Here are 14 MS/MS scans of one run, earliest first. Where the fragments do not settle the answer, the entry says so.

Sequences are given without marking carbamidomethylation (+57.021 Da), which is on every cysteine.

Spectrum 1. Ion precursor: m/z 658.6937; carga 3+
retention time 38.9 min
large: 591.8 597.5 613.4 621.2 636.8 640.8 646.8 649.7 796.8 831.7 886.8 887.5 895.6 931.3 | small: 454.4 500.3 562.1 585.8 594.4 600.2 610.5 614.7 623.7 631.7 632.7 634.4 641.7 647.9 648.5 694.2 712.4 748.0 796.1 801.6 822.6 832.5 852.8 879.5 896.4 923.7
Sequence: IAQATDEHGLLLVHTGNGK
How sure: 99%
Mass error: +13.3 ppm | Precursor neutral mass: 1973.059 Da
What each peak is:
y16 2+: 831.7
y17 3+: 597.5
y17 2+: 895.6
y18 2+: 931.3
y6: 613.4
y15 2+: 796.1
y7: 712.4
b6: 600.2

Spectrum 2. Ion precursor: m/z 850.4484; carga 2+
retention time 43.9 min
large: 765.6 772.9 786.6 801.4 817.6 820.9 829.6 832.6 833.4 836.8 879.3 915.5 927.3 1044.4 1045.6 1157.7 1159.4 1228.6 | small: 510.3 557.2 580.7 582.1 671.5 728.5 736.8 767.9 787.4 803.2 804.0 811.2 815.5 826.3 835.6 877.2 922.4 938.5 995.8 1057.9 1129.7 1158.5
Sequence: VAMGLAIEEPQKEER
How sure: 99%
Mass error: +12.5 ppm | Precursor neutral mass: 1698.882 Da
What each peak is:
y8: 1044.4
y9: 1157.7
y6: 786.6
y13 2+: 765.6
y7: 915.5
y10: 1228.6
y8 M+1: 1045.6
y11 2+ or y5-H2O: 671.5
y9 M+1: 1158.5

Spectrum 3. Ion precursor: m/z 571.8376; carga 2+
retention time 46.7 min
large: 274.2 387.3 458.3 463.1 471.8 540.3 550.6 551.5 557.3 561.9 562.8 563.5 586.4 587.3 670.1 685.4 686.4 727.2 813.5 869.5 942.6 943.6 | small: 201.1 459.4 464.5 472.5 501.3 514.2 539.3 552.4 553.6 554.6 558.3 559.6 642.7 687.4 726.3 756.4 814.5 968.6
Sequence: SIEQVQAIVR
How sure: 99%
Mass error: +13.2 ppm | Precursor neutral mass: 1141.661 Da
What each peak is:
y5: 586.4
y4 or b4: 458.3
y8 2+: 471.8
y6: 685.4
y8: 942.6
b5: 557.3
y2: 274.2
precursor-H2O 2+: 562.8
y7: 813.5
y5 M+1: 587.3
y3: 387.3
y6 M+1: 686.4
b5-NH3: 540.3
b8: 869.5
y8 M+1: 943.6
y7 M+1: 814.5
b5 M+1: 558.3
b2: 201.1
b7: 756.4
b5-H2O: 539.3
b9: 968.6

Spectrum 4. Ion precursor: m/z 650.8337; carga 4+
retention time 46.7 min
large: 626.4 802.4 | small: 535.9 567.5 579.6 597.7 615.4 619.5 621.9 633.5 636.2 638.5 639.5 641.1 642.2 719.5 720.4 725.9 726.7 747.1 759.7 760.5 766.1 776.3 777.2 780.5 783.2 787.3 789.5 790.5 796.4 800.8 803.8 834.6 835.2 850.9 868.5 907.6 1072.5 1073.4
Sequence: VPGATPERFDEIANQAKEGCPVSK
How sure: 90%
Mass error: +13.7 ppm | Precursor neutral mass: 2599.306 Da
What each peak is:
y22 3+: 802.4
y23 3+: 834.6
y20 3+: 759.7
y19 3+: 725.9
y7: 776.3
y14 2+: 766.1
y7 M+1: 777.2

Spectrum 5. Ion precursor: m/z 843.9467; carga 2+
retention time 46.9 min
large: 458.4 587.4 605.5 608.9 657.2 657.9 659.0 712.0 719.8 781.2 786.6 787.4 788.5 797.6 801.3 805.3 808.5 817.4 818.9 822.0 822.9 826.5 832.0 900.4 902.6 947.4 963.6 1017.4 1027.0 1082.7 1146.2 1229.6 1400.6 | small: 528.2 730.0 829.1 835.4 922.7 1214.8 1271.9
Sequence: LRELGSEDEAEAVLR
How sure: 90%
Mass error: +12.1 ppm | Precursor neutral mass: 1685.879 Da
What each peak is:
y7: 787.4
b8: 900.4
y8: 902.6
y4: 458.4
b11: 1229.6
y13-NH3: 1400.6
y5: 587.4
y7 M+1: 788.5

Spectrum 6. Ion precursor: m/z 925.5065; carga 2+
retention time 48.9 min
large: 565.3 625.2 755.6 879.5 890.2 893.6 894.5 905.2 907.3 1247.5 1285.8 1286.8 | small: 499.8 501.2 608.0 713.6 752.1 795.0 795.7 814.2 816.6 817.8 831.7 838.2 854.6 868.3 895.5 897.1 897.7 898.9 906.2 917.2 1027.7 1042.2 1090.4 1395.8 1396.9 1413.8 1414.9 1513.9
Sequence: HEAVQPITTTFPVNPAK
How sure: 90%
Mass error: +13.5 ppm | Precursor neutral mass: 1848.998 Da
What each peak is:
y12: 1285.8
y12 M+1: 1286.8
y6: 625.2
b5: 565.3
y13: 1413.8
y13 M+1: 1414.9
y13-H2O: 1395.8

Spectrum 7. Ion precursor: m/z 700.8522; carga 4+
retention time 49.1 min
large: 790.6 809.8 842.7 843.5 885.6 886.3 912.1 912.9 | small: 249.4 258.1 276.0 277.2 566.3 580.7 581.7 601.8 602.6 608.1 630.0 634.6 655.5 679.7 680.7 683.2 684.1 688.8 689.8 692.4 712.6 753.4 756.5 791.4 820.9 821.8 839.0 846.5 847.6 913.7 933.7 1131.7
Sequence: LREIAEMGMEEDSGKPKEPQIGVQE
How sure: 90%
Mass error: +13.5 ppm | Precursor neutral mass: 2799.380 Da
What each peak is:
y16 2+: 885.6
b23 3+: 842.7
b22 3+: 809.8
b21 3+: 790.6
b5-NH3: 566.3
y12 2+: 655.5
y15 2+: 820.9
y14 2+: 756.5
b10 2+: 580.7
y2: 276.0
y2-H2O: 258.1
b15 2+: 839.0
y7-NH3: 753.4

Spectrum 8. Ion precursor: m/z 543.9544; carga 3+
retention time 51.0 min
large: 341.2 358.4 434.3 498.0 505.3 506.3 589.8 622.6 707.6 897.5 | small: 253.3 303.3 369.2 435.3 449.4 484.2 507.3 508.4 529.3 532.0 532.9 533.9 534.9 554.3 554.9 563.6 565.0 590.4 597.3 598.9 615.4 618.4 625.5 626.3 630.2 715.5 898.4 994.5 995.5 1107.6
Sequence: ESGIDLKGDPLAMQR
How sure: 99%
Mass error: +13.6 ppm | Precursor neutral mass: 1628.841 Da
What each peak is:
y4: 505.3
b10-H2O 2+: 498.0
y11 2+: 622.6
y6 2+: 358.4
y3: 434.3
b9-H2O: 897.5
b12-H2O 2+: 589.8
y4 M+1: 506.3
y13 2+: 707.6
y10 2+: 565.0
b10-H2O: 994.5
b9-H2O M+1: 898.4
y6: 715.5
y9 2+: 508.4
b4-H2O: 369.2
b11-H2O 2+: 554.3
b5-H2O: 484.2
y5: 618.4
y3 M+1: 435.3
y2: 303.3
b10-H2O M+1: 995.5
b12 2+: 598.9
b6-H2O: 597.3
b9-H2O 2+: 449.4
y4 2+: 253.3
b11-H2O: 1107.6
b6: 615.4
b11 2+: 563.6

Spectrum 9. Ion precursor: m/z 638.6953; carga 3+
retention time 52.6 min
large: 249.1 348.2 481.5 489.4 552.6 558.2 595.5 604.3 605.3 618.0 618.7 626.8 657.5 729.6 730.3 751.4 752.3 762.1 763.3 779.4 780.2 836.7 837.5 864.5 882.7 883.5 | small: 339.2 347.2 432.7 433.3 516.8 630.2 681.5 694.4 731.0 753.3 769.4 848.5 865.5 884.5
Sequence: EINPVKANLALFDGERK
How sure: 99%
Mass error: +14.1 ppm | Precursor neutral mass: 1913.064 Da
What each peak is:
y15 3+: 558.2
y15 2+: 836.7
y6: 751.4
y5: 604.3
y4: 489.4
y14 2+: 779.4
y7: 864.5
y5 M+1: 605.3
y12 2+ or b6: 681.5
b3-H2O: 339.2
y7 M+1: 865.5
y13 2+: 731.0

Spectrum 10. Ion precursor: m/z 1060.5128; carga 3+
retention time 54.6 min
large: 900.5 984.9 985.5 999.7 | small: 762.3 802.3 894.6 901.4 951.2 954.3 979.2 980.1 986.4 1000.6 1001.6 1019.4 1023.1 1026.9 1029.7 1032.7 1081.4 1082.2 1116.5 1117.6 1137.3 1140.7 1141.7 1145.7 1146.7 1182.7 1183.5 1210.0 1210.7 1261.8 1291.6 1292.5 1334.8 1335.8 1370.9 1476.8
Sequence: IDPDASYEQYPIGERETVTDPTEGQVNR
How sure: 90%
Mass error: +14.9 ppm | Precursor neutral mass: 3178.517 Da
What each peak is:
y26 3+: 984.9
y8: 900.5
y18 2+: 999.7
y19 2+: 1081.4
y16 2+: 894.6
y8 M+1: 901.4
y23 2+: 1334.8
b10: 1182.7
y10: 1116.5
y10 M+1: 1117.6
b20 2+: 1140.7
b18 2+: 1032.7
y21 2+: 1210.0
b7: 762.3
b9: 1019.4
y17 2+: 951.2

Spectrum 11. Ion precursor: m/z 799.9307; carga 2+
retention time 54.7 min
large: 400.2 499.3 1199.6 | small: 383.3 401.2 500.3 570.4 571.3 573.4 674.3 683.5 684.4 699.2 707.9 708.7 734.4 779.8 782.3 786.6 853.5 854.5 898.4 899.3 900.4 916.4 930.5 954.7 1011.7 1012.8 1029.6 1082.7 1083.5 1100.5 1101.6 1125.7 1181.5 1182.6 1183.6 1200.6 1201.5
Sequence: AICEGNTGILAVPGAR
How sure: 99%
Mass error: +13.9 ppm | Precursor neutral mass: 1597.847 Da
What each peak is:
y4: 400.2
b12: 1199.6
y5: 499.3
b12 M+1: 1200.6
y7: 683.5
y6: 570.4
b12-NH3: 1182.6
y14 2+: 707.9
b12-H2O: 1181.5
b11: 1100.5
y4 M+1: 401.2
y9: 853.5
b9-NH3: 899.3
b12-NH3 M+1: 1183.6
b11-NH3: 1083.5
b9: 916.4
y7 M+1: 684.4
y5 M+1: 500.3
b10: 1029.6
b9-H2O: 898.4
b11 M+1: 1101.6
y12: 1125.7
y9 M+1: 854.5
b9-NH3 M+1: 900.4
y10: 954.7
y4-NH3: 383.3
y6 M+1: 571.3

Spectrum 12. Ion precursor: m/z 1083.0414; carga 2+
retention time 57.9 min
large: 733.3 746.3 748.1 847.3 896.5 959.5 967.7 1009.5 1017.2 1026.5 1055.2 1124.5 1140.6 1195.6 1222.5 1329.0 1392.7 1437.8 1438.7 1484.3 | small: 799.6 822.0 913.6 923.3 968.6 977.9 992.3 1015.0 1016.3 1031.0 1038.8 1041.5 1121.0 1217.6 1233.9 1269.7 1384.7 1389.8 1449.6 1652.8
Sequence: LADDVTLQNADIYGNGSSGVR
How sure: 90%
Mass error: +13.2 ppm | Precursor neutral mass: 2164.068 Da
What each peak is:
y9: 896.5
y10: 1009.5
y12: 1195.6
y8: 733.3
y14: 1437.8
y11: 1124.5
y20 2+: 1026.5
y14 M+1: 1438.7
b12: 1269.7
b10: 1041.5

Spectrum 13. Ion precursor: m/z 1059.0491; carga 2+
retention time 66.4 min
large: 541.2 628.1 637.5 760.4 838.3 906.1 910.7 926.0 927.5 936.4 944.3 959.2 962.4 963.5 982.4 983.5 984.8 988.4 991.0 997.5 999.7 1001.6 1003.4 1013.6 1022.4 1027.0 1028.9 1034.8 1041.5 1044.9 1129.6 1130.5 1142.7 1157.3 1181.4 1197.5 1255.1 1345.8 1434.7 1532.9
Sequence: NASVLAQAQVFDIDGTPNTR
How sure: 60%
Precursor neutral mass: 2116.084 Da
What each peak is:
y9: 988.4
y7: 760.4
b10: 982.4
b11: 1129.6

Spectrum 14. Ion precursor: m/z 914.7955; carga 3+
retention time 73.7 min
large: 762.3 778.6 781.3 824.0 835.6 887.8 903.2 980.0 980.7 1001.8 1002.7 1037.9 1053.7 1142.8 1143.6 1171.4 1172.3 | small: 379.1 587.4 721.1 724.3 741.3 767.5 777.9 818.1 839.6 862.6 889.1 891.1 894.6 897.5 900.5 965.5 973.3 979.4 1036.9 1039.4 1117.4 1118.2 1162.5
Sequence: ASDQGPNAGQFDNGPLMEQILDLRR
How sure: 90%
Mass error: +16.6 ppm | Precursor neutral mass: 2741.365 Da
What each peak is:
y17 2+: 1001.8
y21 2+: 1171.4
y20 2+: 1142.8
b9-NH3 or y21 3+: 781.3
y20 3+: 762.3
y22 3+: 824.0
y14 2+: 835.6
y18 2+: 1036.9
y9 2+: 587.4
y6-H2O: 767.5
b19 2+: 979.4
y16 2+: 973.3
b8: 741.3
y13 2+: 777.9
y12 2+: 721.1

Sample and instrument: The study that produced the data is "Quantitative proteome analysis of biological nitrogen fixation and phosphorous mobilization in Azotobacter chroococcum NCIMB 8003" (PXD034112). Cells washed in phosphate buffer, sonicated, proteins precipitated with 2D Clean-Up kit, resuspended in urea buffer; label-free LC-MS/MS on Orbitrap Fusion. Cleaved with trypsin. Instrument: Orbitrap Fusion (fragmentation by CID). The fragment scans are low resolution (about ±0.5 m/z).